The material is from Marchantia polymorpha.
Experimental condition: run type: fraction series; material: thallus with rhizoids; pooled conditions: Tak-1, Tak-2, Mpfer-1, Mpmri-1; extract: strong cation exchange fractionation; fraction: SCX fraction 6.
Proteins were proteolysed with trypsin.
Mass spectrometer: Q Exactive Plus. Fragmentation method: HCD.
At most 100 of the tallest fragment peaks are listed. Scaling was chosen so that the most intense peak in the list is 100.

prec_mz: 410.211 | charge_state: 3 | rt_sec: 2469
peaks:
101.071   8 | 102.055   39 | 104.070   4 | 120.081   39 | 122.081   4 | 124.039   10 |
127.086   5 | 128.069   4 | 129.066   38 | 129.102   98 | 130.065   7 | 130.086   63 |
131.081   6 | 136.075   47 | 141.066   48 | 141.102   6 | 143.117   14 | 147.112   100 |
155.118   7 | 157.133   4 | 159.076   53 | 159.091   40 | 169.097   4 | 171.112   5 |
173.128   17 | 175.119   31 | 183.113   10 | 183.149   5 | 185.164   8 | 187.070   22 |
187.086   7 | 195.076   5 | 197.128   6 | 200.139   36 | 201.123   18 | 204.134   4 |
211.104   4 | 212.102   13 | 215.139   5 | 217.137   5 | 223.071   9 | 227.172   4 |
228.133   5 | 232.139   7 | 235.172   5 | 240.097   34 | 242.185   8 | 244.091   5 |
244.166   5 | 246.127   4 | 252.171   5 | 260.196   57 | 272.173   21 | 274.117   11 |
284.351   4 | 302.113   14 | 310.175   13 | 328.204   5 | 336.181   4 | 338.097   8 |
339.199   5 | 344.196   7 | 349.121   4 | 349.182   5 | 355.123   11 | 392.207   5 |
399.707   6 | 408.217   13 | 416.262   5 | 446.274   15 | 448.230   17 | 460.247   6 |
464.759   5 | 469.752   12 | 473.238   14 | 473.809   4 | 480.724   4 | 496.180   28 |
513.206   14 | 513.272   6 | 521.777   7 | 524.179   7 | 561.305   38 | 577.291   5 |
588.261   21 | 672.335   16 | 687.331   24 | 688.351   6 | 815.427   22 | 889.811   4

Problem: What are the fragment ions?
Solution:
147.112 y1
129.102 y1-H2O
130.086 y1-NH3
159.076 a2
136.075 Y immonium
102.055 E immonium
687.331 y5
187.070 b2
815.427 y6
588.261 y4
473.238 y3
310.175 y2
408.217 y6^2
521.777 y8^2
399.707 y6-NH3^2
464.759 y7^2
577.291 y9-H2O^2

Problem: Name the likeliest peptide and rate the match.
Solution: GENIKVDYYK
Confidence in the match: 99%

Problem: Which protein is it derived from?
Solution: Lectin 2a (Mp_1g22380, A0AAF6AT37), residues 120 to 129; number of other genes with the same peptide: 1.